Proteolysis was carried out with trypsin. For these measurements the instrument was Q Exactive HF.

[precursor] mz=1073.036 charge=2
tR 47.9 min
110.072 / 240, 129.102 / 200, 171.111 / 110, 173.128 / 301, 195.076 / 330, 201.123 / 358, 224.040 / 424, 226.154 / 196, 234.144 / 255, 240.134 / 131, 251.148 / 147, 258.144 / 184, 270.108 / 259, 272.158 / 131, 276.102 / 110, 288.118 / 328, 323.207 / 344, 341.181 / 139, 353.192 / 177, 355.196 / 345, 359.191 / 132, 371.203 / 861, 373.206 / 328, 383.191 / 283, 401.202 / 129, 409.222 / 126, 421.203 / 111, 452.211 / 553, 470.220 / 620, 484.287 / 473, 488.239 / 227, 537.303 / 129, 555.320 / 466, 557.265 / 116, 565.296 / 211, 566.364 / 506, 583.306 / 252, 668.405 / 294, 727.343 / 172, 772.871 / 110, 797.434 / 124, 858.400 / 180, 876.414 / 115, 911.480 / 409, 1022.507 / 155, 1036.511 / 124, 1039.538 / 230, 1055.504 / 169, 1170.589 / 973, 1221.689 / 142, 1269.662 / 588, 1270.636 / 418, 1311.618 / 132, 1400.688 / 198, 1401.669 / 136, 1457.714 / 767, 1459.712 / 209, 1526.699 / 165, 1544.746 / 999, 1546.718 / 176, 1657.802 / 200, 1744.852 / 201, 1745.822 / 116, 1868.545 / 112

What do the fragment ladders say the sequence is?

The precursor has m/z 1073.036 and charge 2+, which gives a neutral mass of 2144.057 Da.

The y-ion series, read from the C-terminus, with a start of 19.018 (water plus a proton):
y2 234.144: +215.126 = a gap that fits K + S (order open)
y3 371.203: +137.059 = H
y4 484.287: +113.084 = L/I
y5 555.320: +71.033 = A
y6 668.405: +113.085 = L/I
y8 911.480: +243.075 = a gap that fits D + Q, or E + N (order open)
y9 1039.538: +128.058 = Q
y10 1170.589: +131.051 = M
y11 1269.662: +99.073 = V
y12 1400.688: +131.026 = M
y13 1457.714: +57.026 = G
y14 1544.746: +87.032 = S
y16 1744.852: +200.106 = a gap that fits L/I + S, or T + V (order open)
Difference between MH+ and the last y ion: 400.21 = an unread stretch

Reading from the N-terminal end, the b series starts at a proton (1.007):
b(n) 288.118: +287.111 = a gap that fits T + W (order open)
b(n) 401.202: +113.084 = L/I
b(n) 488.239: +87.037 = S
b(n) 876.414: +388.175 = an unread stretch

Across the two ladders, b 488.239 to the complement of y 1544.746: 113.09 = L/I

Combined: (287.111 Da)LSLSGMVMQ(243.075 Da)LALH(215.126 Da). These steps give only the mass of each gap. Leu and Ile weigh the same, so both are written L.

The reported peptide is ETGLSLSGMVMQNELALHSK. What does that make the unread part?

- ETG: calculated 287.112, observed 287.111
- NE: calculated 243.086, observed 243.075
- SK: calculated 215.127, observed 215.126
Total: 2144.061 Da calculated, 2144.057 Da from the precursor.

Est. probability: 0.99
Annotation:
110.072,imm(H)
129.102,y1-H2O
171.111,int GL
173.128,int LS-CO
201.123,int LS
234.144,y2
240.134,int GLS-H2O
251.148,int LH
258.144,int GLS
270.108,b3-H2O
272.158,int TGL
276.102,int SGM
288.118,b3
353.192,y3-H2O
359.191,int TGLS
371.203,y3
373.206,a4
383.191,b4-H2O
401.202,b4
470.220,b5-H2O
484.287,y4
488.239,b5
555.320,y5
583.306,b6-H2O
668.405,y6
772.871,y14²⁺
858.400,b9-H2O
876.414,b9
911.480,y8
1022.507,y9-NH3
1039.538,y9
1170.589,y10
1269.662,y11
1400.688,y12
1457.714,y13
1544.746,y14
1744.852,y16